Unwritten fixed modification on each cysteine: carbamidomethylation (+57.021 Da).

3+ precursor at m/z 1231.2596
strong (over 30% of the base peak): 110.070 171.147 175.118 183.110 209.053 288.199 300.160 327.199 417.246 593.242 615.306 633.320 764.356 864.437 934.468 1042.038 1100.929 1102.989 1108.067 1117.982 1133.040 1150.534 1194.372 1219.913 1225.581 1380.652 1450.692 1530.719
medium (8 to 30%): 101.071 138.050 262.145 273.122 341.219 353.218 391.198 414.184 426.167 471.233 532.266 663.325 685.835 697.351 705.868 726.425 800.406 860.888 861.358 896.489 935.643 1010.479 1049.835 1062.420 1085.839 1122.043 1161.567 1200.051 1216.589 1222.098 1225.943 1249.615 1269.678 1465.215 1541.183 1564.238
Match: VVQLTAFHPFESALDALNQCNSVSEGLMTDELR (90%)
Modified residues: only the fixed ones | Formula: C159H251N43O54S2 | Explained intensity: 46% | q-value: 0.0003 | Protein: Nucleolar protein 56 (L484_002679, W9S8K9) | Position in protein: 44-76 | Observed mass: 3690.757 Da | Order not fixed by the main ion series: V1-Q3, L4-H8, P9-E11, S12-A13, L14-C20, N21-S22, S24-E25, G26-L27
Fragment matches: y_5 (633.320), y_10 (1150.534), y_1 (175.118), y_8 (934.468), b_3 (327.199), y_6 (764.356), a_2 (171.147), y_5-H2O (615.306), parent-NH3+++ (1225.581), immonium H (110.070), y_13 (1450.692), y_2 (288.199), y_3 (417.246), y_20++ (1133.040), immonium Q (101.071), b_11 (1269.678), y_18-NH3++ (1010.479), b_22++ (1222.098), y_11 (1249.615), y_4 (532.266), VQL internal (341.219), b_8 (896.489), y_15-H2O++ (860.888), b_13-NH3++ (705.868)

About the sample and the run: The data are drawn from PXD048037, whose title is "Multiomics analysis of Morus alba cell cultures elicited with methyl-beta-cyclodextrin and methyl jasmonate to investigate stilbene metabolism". Source species: Morus alba. Sample conditions: material: suspension culture cells; extract: total protein, phenol extraction, tryptic digest; treatment: control (unelicited); time: 72 h. Peptides were generated by digestion with trypsin. Instrument and fragmentation method: 6550 iFunnel Q-TOF LC/MS, CID.